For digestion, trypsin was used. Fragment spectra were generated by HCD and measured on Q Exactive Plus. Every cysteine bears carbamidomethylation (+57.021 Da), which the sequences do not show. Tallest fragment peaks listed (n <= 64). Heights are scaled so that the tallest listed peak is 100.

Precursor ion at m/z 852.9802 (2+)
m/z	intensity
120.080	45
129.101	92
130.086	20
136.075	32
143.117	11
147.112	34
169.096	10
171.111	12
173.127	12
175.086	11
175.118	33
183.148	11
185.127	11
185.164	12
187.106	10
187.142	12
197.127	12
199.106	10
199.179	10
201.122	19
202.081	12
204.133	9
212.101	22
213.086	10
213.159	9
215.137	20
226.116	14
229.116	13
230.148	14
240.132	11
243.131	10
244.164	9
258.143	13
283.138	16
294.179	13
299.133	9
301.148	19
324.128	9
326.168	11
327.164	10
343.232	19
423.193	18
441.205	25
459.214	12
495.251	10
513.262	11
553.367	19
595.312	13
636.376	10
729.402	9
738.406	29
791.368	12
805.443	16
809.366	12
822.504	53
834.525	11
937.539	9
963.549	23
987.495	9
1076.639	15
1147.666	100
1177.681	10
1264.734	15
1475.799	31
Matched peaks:
129.101,y1-H2O
130.086,y1-NH3
147.112,y1
202.081,b2
240.132,int(VSA-H2O)
258.143,int(VSA)
283.138,b3-H2O
301.148,b3
326.168,int(PID)
343.232,y3
441.205,b5-H2O
459.214,b5
553.367,y5
822.504,y8
937.539,y9
1147.666,y11
ID: NSVSAVPIDPATPIPVK, 99%
Modified residues: none | Elemental formula: C77H129N19O24 | Mass error: +0.0 ppm | Observed mass: 1703.946 Da